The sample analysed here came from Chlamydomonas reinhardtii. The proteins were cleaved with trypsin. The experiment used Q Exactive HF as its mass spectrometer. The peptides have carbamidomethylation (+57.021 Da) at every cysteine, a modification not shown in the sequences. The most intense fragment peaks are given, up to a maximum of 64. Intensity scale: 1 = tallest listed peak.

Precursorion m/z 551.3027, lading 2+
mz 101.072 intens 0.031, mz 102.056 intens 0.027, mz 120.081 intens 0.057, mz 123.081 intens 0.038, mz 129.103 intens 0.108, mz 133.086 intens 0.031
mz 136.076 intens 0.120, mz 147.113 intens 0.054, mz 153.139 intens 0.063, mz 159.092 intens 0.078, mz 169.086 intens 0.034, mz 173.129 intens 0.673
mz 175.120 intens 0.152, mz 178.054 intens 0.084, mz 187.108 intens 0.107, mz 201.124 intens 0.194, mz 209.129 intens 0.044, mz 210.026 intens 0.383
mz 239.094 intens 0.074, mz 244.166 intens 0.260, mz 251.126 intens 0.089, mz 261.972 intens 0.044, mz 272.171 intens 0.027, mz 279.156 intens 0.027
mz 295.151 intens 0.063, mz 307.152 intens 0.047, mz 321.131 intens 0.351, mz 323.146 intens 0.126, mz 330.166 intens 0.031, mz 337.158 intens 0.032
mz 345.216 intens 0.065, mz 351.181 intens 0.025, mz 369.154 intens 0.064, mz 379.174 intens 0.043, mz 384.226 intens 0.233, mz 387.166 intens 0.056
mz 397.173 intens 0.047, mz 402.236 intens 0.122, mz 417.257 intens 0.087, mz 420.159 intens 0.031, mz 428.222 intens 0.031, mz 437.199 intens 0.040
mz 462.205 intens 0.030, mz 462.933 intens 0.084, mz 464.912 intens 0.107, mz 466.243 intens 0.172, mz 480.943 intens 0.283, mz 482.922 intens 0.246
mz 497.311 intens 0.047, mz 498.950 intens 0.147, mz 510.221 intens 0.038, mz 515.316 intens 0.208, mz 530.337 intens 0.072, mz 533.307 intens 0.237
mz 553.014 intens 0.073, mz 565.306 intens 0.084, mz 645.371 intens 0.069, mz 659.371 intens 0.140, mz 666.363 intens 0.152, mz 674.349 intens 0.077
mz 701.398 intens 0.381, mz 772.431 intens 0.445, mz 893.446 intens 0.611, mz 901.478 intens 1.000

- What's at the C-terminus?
  Lysine, i.e. K.

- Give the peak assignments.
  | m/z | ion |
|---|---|
| 147.113 | y_1 +K |
| 244.166 | y_2 +P |
| 345.216 | y_3 +T |
| 402.236 | y_4 +G |
| 515.316 | y_5 +L |
| 701.398 | y_6 +W |
| 772.431 | y_7 +A |
| 901.478 | y_8 +E |
| 201.124 | b_2 +TV |
| 330.166 | b_3 +E |
| 129.103 | y_1-H2O |
| 384.226 | y_4-H2O |
| 497.311 | y_5-H2O |
| 173.129 | a_2 |
| 369.154 | internal EAW-H2O |
| 387.166 | internal EAW |
| 102.056 | imm(E) |
| 159.092 | imm(W) |

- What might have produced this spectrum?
  TVEAWLGTPK
Chance of being right: 0.99
Also possible: none found

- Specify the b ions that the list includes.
  b2 and b3.

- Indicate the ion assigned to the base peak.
  That peak, m/z 901.478, is y_8: the last 8 residues (EAWLGTPK), charge 1+.